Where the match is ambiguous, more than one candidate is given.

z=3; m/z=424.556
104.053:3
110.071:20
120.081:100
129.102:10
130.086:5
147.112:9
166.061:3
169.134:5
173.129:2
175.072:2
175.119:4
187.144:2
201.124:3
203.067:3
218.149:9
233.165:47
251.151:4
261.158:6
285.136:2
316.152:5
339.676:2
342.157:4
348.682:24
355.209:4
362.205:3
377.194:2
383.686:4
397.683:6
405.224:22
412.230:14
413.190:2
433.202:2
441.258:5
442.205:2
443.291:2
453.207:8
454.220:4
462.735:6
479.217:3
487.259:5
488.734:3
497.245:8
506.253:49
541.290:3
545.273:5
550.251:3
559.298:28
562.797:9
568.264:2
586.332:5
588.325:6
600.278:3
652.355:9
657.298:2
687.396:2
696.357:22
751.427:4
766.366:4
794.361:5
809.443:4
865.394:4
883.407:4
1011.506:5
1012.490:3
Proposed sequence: FISDIHFGHAK
Estimated confidence: 99%
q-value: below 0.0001; Protein match: Calcineurin-like phosphoesterase domain-containing protein (Amuc_1081, B2UR22); Protein's organism: Akkermansia muciniphila; Neutral mass: 1270.646 Da
Marked peaks: 110.071: immonium H; 120.081: immonium F; 129.102: y1-H2O+; 130.086: y1-NH3+; 147.112: y1+; 175.072: internal-SD-CO; 201.124: y2-NH3+; 203.067: internal-SD; 218.149: y2+; 233.165: a2+; 251.151: internal-IH; 261.158: b2+; 285.136: internal-HF; 316.152: internal-ISD; 342.157: internal-HFG; 348.682: y6++; 355.209: y3+; 405.224: y7++; 412.230: y4+; 413.190: internal-FGHA; 453.207: internal-SDIH; 454.220: y8-NH3++; 462.735: y8++; 479.217: internal-HFGH; 497.245: y9-H2O++; 506.253: y9++; 559.298: y5+; 562.797: y10++; 696.357: y6+; 809.443: y7+; 1011.506: y9+

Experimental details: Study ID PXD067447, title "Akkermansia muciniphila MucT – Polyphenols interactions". Source species: Akkermansia muciniphila ATCC BAA-835. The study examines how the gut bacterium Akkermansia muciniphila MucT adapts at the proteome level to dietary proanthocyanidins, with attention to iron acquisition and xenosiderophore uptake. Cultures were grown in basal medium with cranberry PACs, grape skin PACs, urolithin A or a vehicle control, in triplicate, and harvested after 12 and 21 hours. Experimental condition: strain: MucT (ATCC BAA-835); material: cells; medium: basal medium; treatment: vehicle control; time: 12 h. The digesting enzyme was trypsin. Fragmentation by HCD; spectra measured on Orbitrap Exploris 480.